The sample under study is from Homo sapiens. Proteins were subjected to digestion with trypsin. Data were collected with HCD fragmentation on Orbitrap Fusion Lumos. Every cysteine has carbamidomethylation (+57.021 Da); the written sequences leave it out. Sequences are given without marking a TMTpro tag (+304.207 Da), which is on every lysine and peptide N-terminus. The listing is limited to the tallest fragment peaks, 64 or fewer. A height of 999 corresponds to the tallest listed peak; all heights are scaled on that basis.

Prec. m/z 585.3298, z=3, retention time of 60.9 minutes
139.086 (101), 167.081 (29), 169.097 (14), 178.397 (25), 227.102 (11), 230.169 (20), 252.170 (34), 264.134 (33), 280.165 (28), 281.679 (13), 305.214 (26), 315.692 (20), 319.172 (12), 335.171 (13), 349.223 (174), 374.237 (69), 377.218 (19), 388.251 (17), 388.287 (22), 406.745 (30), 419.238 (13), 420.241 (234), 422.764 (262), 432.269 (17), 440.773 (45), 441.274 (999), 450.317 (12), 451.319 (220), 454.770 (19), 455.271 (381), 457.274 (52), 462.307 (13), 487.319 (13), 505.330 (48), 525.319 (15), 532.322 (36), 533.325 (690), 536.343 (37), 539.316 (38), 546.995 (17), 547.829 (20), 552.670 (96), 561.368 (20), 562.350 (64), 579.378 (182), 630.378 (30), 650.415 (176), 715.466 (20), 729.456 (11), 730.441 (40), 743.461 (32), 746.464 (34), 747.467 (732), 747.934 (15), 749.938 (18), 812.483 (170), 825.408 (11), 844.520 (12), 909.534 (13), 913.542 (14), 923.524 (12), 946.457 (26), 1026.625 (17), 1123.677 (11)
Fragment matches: y1 = 451.319 | y2 = 579.378 | y3 = 650.415 | y4 = 747.467 | y4++ = 374.237 | y5 = 844.520 | y5++ = 422.764 | b1 = 420.241 | b2 = 533.325 | b3 = 630.378 | b4 = 743.461 | y2-H2O = 561.368 | y2-NH3 = 562.350 | y2-NH3++ = 281.679 | y4-H2O = 729.456 | y4-NH3 = 730.441 | y6-H3PO4 = 913.542 | y6-H3PO4++ = 457.274 | y7-H3PO4 = 1026.625 | y8-H3PO4 = 1123.677 | b5-H3PO4 = 812.483 | b6-H3PO4 = 909.534 | a2 = 505.330 | a4 = 715.466 | parent-H3PO4+++ = 552.670 | int PA = 169.097 | tag ion = 305.214
Candidates, best first:
1) DIPLS(+79.97)PPAQK	near certain, 99%
PTMs: phosphorylation on S5
Monoisotopic mass: 1752.9672 Da
Precursor mass error: +0.2 ppm
Explained intensity: 58%
Bond coverage: 9 of 9
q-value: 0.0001
Measured neutral mass: 1752.968 Da